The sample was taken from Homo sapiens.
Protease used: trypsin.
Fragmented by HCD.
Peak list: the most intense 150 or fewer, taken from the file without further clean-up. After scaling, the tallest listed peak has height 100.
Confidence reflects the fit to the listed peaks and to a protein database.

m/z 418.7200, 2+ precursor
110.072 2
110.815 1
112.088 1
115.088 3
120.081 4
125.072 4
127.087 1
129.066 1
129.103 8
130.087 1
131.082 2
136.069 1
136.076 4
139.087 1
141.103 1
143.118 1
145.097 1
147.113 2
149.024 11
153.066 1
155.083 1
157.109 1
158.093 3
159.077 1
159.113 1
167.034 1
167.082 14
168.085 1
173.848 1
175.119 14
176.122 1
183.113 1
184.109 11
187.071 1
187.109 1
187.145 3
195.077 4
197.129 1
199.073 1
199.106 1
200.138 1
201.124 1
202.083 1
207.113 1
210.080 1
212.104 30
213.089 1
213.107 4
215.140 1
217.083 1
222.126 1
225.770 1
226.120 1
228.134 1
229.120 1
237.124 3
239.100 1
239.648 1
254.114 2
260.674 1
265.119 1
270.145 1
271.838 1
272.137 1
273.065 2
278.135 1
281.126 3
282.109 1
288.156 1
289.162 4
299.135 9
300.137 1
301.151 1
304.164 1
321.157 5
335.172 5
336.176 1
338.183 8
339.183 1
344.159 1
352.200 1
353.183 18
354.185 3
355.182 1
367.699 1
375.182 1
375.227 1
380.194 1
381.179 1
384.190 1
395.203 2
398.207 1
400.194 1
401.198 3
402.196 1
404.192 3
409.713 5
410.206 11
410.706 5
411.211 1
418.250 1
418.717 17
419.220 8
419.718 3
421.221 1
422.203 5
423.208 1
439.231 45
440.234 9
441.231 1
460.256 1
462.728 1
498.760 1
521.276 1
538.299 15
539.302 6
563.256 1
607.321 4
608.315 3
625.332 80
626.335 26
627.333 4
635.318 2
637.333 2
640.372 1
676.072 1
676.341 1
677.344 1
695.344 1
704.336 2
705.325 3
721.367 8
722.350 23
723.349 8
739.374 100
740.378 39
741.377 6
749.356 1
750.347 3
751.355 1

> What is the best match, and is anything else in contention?
PNSVTYR [almost certain, 99%]

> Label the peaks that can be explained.
112.09 (immonium R-NH3), 136.08 (immonium Y), 157.11 (y1-H2O), 158.09 (y1-NH3), 159.11 (internal SV-CO), 175.12 (y1), 176.12 (y1 iso1), 183.11 (internal VT-H2O), 184.11 (a2), 187.11 (internal SV), 195.08 (b2-NH3), 201.12 (internal VT), 202.08 (internal NS), 212.10 (b2), 213.11 (b2 iso1), 237.12 (internal TY-CO), 265.12 (internal TY), 270.15 (internal SVT-H2O), 281.13 (b3-H2O), 282.11 (b3-NH3), 288.16 (internal SVT), 299.14 (b3), 300.14 (b3 iso1), 301.15 (internal NSV), 304.16 (y5-H2O++), 321.16 (y2-NH3), 338.18 (y2), 339.18 (y2 iso1), 380.19 (b4-H2O), 381.18 (b4-NH3), 398.21 (b4), 402.20 (internal NSVT), 409.71 (parent-H2O++), 410.21 (parent-NH3++), 410.71 (parent-NH3++ iso1), 411.21 (parent-NH3++ iso2), 418.72 (parent++), 419.22 (parent++ iso1), 421.22 (y3-H2O), 422.20 (y3-NH3), 423.21 (y3-NH3 iso1), 439.23 (y3), 440.23 (y3 iso1), 521.28 (y4-NH3), 538.30 (y4), 539.30 (y4 iso1), 607.32 (y5-H2O), 625.33 (y5), 626.34 (y5 iso1), 627.33 (y5 iso2), 721.37 (y6-H2O), 722.35 (y6-NH3), 723.35 (y6-NH3 iso1), 739.37 (y6), 740.38 (y6 iso1), 741.38 (y6 iso2)